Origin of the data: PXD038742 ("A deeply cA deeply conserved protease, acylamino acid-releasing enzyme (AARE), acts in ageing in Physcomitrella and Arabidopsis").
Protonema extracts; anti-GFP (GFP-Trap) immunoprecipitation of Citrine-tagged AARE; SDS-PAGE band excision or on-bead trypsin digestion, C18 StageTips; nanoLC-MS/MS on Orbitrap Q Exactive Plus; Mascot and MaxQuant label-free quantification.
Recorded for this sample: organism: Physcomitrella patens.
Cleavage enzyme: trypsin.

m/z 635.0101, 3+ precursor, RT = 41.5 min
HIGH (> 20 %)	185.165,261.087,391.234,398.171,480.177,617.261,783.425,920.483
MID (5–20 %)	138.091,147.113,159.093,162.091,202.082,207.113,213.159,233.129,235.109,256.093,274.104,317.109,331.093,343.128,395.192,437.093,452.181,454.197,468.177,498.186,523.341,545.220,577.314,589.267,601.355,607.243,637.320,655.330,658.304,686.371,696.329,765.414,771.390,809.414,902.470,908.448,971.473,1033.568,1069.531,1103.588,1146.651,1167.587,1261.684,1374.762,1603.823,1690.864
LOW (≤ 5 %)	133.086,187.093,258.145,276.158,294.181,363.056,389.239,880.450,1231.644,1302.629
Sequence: VLSNDIDLLHPPAELEK 0.99
Modifications: none
Calculated mass: 1902.0098 Da
Mass error: -0.7 ppm
Intensity explained: 40%
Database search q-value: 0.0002
Neutral mass: 1902.008 Da
Peak labels: {"y1": 147.113, "a2": 185.165, "b2": 213.159, "y2-H2O": 258.145, "y2": 276.158, "internal SND": 317.109, "y3": 389.239, "internal PPAE": 395.192, "internal PPAELE": 637.320, "y6": 686.371, "y7-H2O": 765.414, "y7": 783.425, "y16(2+)": 902.470, "y8": 920.483, "y9": 1033.568, "y10": 1146.651, "y11": 1261.684, "y12": 1374.762, "y14": 1603.823, "y15": 1690.864}